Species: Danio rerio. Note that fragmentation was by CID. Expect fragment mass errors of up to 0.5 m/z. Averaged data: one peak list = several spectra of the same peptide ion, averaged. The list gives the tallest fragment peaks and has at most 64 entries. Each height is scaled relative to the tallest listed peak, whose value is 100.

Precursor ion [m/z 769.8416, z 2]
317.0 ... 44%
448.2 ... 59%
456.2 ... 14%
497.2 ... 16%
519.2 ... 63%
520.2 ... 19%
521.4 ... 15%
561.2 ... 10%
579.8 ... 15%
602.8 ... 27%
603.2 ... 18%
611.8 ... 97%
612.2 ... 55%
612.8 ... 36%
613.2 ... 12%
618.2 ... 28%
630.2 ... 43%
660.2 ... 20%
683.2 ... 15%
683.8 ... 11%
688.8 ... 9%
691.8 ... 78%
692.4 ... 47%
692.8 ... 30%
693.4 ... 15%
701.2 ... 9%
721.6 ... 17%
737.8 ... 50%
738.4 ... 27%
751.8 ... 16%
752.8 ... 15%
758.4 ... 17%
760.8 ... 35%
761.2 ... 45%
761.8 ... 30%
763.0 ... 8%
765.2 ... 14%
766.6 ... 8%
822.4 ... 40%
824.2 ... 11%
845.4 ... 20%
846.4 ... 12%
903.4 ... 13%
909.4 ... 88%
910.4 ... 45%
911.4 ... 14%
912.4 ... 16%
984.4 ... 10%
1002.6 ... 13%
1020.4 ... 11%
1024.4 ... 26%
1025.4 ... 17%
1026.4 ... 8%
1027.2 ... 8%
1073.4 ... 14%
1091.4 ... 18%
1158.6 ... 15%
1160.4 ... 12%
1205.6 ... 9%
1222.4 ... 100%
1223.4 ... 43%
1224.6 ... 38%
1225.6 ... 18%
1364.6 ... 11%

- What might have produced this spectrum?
  VGC[Carbamidomethyl]PTDSGM[Oxidation]VAC[Carbamidomethyl]LR
Conf.: 99%

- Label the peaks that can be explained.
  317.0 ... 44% b3
448.2 ... 59% y3
456.2 ... 14% n/a
497.2 ... 16% b5-H2O
519.2 ... 63% y4
520.2 ... 19% y4 13C
521.4 ... 15% n/a
561.2 ... 10% n/a
579.8 ... 15% n/a
602.8 ... 27% n/a
603.2 ... 18% n/a
611.8 ... 97% y11²⁺
612.2 ... 55% n/a
612.8 ... 36% n/a
613.2 ... 12% n/a
618.2 ... 28% y5
630.2 ... 43% b6
660.2 ... 20% n/a
683.2 ... 15% n/a
683.8 ... 11% n/a
688.8 ... 9% n/a
691.8 ... 78% y12²⁺
692.4 ... 47% n/a
692.8 ... 30% n/a
693.4 ... 15% n/a
701.2 ... 9% n/a
721.6 ... 17% n/a
737.8 ... 50% n/a
738.4 ... 27% n/a
751.8 ... 16% n/a
752.8 ... 15% n/a
758.4 ... 17% n/a
760.8 ... 35% n/a
761.2 ... 45% prec-H2O²⁺
761.8 ... 30% n/a
763.0 ... 8% n/a
765.2 ... 14% y6
766.6 ... 8% n/a
822.4 ... 40% y7
824.2 ... 11% n/a
845.4 ... 20% n/a
846.4 ... 12% n/a
903.4 ... 13% n/a
909.4 ... 88% y8
910.4 ... 45% y8 13C
911.4 ... 14% n/a
912.4 ... 16% n/a
984.4 ... 10% n/a
1002.6 ... 13% n/a
1020.4 ... 11% b10
1024.4 ... 26% y9
1025.4 ... 17% y9 13C
1026.4 ... 8% n/a
1027.2 ... 8% n/a
1073.4 ... 14% b11-H2O
1091.4 ... 18% b11
1158.6 ... 15% n/a
1160.4 ... 12% n/a
1205.6 ... 9% n/a
1222.4 ... 100% y11
1223.4 ... 43% y11 13C
1224.6 ... 38% n/a
1225.6 ... 18% n/a
1364.6 ... 11% b13

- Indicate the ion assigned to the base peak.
  m/z 1222.4, ion y11, the last 11 residues (PTDSGMVACLR), charge 1+.

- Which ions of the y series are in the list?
  y3, y4, y5, y6, y7, y8, y9, y11 and y12.

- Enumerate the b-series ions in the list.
  b3, b6, b10, b11 and b13.